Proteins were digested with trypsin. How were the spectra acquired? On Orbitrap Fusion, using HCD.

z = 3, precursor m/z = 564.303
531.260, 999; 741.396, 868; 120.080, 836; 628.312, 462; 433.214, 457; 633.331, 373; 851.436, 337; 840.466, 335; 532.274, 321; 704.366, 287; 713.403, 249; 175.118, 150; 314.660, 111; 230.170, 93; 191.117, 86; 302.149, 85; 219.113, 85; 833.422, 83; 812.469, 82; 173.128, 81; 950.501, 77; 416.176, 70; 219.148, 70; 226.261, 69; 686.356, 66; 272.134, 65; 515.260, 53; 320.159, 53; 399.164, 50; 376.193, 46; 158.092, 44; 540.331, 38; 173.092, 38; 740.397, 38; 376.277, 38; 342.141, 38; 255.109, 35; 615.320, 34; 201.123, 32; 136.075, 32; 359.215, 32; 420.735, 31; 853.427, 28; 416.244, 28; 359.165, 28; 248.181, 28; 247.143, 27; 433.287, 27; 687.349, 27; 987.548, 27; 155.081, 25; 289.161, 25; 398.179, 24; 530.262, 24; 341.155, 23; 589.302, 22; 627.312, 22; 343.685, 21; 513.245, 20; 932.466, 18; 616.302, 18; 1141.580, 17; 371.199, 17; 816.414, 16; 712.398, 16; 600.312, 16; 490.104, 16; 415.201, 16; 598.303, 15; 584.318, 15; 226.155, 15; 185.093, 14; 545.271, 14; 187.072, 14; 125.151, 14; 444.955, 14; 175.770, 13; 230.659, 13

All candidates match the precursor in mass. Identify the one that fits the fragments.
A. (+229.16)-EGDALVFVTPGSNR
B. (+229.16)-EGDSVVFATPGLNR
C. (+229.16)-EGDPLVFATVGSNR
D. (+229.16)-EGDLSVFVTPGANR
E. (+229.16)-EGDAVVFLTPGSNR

C, that is, (+229.16)-EGDPLVFATVGSNR. A count of matched b and y ions gives 7 for A, 5 for B, 13 for C, 5 for D and 7 for E.

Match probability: 0.99
Ions assigned: 120.080: imm F; 155.081: internal AT-H2O; 158.092: y1-NH3; 173.092: internal AT; 173.128: internal TV-CO; 175.118: y1; 191.117: internal FA-CO; 201.123: internal TV; 219.113: internal FA; 219.148: internal VF-CO; 230.170: tag ion; 247.143: internal VF; 272.134: y2-NH3; 289.161: y2; 302.149: internal FAT-H2O; 320.159: internal FAT; 343.685: y7-H2O++; 359.165: y3-NH3; 359.215: b1; 376.193: y3; 415.201: y4-H2O; 433.214: y4; 513.245: b3-H2O; 515.260: y5-NH3; 531.260: b3; 600.312: a4; 615.320: y6-H2O; 616.302: y6-NH3; 628.312: b4; 633.331: y6; 686.356: y7-H2O; 704.366: y7; 713.403: a5; 741.396: b5; 812.469: a6; 833.422: y8-H2O; 840.466: b6; 851.436: y8; 950.501: y9